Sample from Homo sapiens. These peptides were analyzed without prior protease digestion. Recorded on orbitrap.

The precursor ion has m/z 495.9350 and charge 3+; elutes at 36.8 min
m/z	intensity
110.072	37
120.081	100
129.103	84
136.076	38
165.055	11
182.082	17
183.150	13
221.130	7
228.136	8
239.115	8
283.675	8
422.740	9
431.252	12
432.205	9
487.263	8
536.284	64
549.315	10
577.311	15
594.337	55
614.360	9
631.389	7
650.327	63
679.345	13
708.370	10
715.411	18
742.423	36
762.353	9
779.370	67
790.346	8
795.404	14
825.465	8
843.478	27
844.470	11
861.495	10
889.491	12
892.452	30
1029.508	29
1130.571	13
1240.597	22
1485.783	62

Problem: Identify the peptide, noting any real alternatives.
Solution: KVQTHLENPTRY
Confidence: very high

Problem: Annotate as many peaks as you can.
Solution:
110.072 → Imm-H
136.076 → Imm-Y
182.082 → y1
228.136 → VQ internal
239.115 → TH internal
536.284 → y4
577.311 → b5-NH3
594.337 → b5
650.327 → y5
679.345 → y11++
779.370 → y6
892.452 → y7
1029.508 → y8
1130.571 → y9
1485.783 → prec

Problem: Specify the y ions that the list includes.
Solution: y1, y4, y5, y6, y7, y8, y9 and y11.